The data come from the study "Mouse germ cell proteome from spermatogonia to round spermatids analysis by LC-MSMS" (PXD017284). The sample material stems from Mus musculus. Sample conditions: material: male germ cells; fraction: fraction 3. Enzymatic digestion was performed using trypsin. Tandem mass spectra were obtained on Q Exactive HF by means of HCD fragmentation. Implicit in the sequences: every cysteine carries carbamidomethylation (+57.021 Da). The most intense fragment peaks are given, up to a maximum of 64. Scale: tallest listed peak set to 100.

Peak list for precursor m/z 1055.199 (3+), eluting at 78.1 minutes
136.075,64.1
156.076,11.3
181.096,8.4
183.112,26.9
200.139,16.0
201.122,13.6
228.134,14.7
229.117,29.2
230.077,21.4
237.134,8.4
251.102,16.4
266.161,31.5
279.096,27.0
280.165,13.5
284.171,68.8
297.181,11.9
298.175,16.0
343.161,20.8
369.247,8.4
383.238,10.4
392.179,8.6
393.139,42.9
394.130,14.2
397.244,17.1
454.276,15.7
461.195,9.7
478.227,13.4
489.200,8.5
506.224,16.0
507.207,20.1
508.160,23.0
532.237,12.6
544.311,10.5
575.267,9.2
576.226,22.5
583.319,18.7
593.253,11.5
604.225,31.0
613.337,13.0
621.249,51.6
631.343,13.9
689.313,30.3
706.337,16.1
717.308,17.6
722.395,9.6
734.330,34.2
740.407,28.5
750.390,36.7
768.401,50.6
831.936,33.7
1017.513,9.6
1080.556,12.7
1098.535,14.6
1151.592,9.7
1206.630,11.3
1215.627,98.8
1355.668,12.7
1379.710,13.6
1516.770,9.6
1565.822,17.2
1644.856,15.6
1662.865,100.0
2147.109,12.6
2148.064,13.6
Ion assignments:
ion	m/z
y2 +HK	284.17
y3 +V	383.24
y4 +A	454.28
y5 +E	583.32
y10	1098.54
y13 +GTV	1355.67
y15 +PI	1565.82
y16 +P	1662.87
y16^2	831.94
y19^2 +FSH	1017.51
y23^2	1215.63
b2 +LD	229.12
b3 +Y	392.18
b4 +D	507.21
b5 +N	621.25
b6 +I	734.33
y2-18	266.16
y16-18	1644.86
y23-18^2	1206.63
b4-18	489.20
b5-17	604.23
b6-17	717.31
a2	201.12
a5	593.25
a6	706.34
internal-NI-28	200.14
internal-NI	228.13
internal-DN	230.08
internal-VH	237.13
internal-DY-28	251.10
internal-DY	279.10
internal-PTV-18	280.17
internal-PTV	298.18
internal-DNI	343.16
internal-YDN	393.14
internal-PTVV	397.24
internal-YDNI	506.22
internal-PTVVF	544.31
internal-PTVVFS	631.34
immonium Y	136.08
Matches:
- LDYDNIPTVVFSHPPIGTVGLTEDEAVHK, high
PTMs: none | Calculated mass: 3162.5873 Da | Backbone bonds with an ion: 14 of 28 | Protein match: Glutathione reductase, mitochondrial (Gsr, P47791) | Residues: 384-412